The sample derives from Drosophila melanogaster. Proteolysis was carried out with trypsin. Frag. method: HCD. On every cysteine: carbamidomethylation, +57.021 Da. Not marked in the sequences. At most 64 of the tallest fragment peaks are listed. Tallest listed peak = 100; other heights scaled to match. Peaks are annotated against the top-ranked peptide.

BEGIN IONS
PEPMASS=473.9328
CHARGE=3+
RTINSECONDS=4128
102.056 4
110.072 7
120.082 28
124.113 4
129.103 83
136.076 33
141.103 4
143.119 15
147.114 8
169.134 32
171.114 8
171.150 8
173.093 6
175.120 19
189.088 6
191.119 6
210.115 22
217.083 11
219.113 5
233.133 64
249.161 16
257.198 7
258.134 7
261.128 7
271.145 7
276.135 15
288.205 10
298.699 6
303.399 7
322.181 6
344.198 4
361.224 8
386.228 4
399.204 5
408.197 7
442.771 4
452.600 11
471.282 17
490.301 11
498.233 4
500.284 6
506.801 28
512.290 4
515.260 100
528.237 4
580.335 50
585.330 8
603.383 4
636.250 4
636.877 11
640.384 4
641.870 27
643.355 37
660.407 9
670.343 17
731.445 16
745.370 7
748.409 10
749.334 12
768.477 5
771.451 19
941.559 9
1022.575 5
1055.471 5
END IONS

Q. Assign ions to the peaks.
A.
mz,ion
102.06,immonium E
120.08,immonium F
143.12,int(GL-CO)
171.11,int(GL)
175.12,y1+
191.12,int(FA-CO)
219.11,int(FA)
233.13,a2+
257.20,int(KK)
258.13,y4++
261.13,b2+
276.14,int(FAG)
322.18,y5++
344.20,b3-CH4SO+
386.23,y6++
408.20,b3+
442.77,y7++
452.60,prec-CH4SO+++
471.28,y8++
498.23,y4-NH3+
506.80,y9++
515.26,y4+
580.34,y10++
636.88,y11++
643.36,y5+
771.45,y6+
941.56,y8+

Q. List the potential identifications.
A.
#1 M(+15.99)IFAGLKKPNER 0.99

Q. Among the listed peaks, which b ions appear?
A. b2 and b3.

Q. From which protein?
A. Cytochrome c-2 (Cyt-c-p, P84029), residues 85 to 96.